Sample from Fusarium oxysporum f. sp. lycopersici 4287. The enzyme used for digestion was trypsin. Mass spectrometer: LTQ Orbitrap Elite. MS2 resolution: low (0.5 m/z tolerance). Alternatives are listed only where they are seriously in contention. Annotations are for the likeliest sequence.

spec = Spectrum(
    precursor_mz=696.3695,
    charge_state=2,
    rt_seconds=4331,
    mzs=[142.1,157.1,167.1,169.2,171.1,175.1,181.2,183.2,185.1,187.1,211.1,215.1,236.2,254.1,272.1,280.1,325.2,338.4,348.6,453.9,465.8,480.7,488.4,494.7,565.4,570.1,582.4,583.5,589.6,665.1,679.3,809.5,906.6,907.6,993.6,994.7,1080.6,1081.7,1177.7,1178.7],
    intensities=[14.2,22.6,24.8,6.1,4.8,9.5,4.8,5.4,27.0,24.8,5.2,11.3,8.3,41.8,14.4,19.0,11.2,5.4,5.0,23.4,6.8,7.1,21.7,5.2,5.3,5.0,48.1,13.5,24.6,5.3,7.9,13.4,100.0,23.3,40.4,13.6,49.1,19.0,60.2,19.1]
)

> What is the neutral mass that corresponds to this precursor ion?
Taking the proton mass 1.00728 off the m/z and then multiplying by 2 gives 1390.724 Da.

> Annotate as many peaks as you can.
175.1 y1 +R | 338.4 y2 +Y | 582.4 y4 +PF | 809.5 y6 +LN | 906.6 y7 +P | 453.9 y7²⁺ | 993.6 y8 +S | 1080.6 y9 +S | 1177.7 y10 +P | 589.6 y10²⁺ | 215.1 b2 +IT | 907.6 b9 | 157.1 y1-H2O | 679.3 y5-NH3 | 488.4 y8-H2O²⁺ | 187.1 a2 | 994.7 y8+i | 1081.7 y9+i | 1178.7 y10+i

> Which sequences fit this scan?
ITPSSPLNPFYR (confidence 0.99)

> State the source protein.
Tyrosinase copper-binding domain-containing protein (FOXG_06218, A0A0J9UYA5), residues 339 to 350.

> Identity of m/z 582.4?
mz=582.4; ion=y4; description=the last 4 residues (PFYR), charge 1+

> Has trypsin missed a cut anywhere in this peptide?
Count: 0.

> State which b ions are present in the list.
b2 and b9.